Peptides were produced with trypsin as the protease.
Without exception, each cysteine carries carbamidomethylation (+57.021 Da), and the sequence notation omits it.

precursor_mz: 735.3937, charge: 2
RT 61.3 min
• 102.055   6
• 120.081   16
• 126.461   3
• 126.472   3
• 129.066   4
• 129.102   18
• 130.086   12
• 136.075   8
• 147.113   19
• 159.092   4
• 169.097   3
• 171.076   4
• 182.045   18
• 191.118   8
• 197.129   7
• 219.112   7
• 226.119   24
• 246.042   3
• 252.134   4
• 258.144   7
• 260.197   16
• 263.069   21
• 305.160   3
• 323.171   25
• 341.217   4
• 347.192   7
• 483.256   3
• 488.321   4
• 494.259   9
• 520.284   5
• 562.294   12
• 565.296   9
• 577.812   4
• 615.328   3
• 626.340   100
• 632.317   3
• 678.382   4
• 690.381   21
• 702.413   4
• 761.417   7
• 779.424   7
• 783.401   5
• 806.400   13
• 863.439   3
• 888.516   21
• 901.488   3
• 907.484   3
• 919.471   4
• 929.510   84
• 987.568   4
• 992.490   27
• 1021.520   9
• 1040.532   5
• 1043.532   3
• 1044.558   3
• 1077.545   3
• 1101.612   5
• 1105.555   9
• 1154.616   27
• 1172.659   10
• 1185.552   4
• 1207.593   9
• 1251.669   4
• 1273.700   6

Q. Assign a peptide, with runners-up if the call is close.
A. FAPPQPAAPFGELK (prob. 99%)

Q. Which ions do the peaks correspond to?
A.
| m/z | ion |
|---|---|
| 102.055 | immonium E |
| 120.081 | immonium F |
| 129.102 | y1-H2O+ |
| 130.086 | y1-NH3+ |
| 147.113 | y1+ |
| 169.097 | internal AP |
| 191.118 | a2+ |
| 219.112 | b2+ |
| 226.119 | internal PQ |
| 260.197 | y2+ |
| 323.171 | internal PPQ |
| 520.284 | y10-H2O++ |
| 562.294 | internal PPQPAA |
| 577.812 | y11++ |
| 626.340 | y12++ |
| 690.381 | y6+ |
| 761.417 | y7+ |
| 929.510 | y9+ |
| 1040.532 | y10-NH3+ |
| 1154.616 | y11+ |
| 1251.669 | y12+ |
Likely co-fragmented peptide: VPTANVSVVDLTVR, charge 2, m/z 735.42; its peaks: b2+ 197.129, b5+ 483.256, y4+ 488.321, y6+ 702.413, y8+ 888.516, y11+ 1172.659, y12+ 1273.700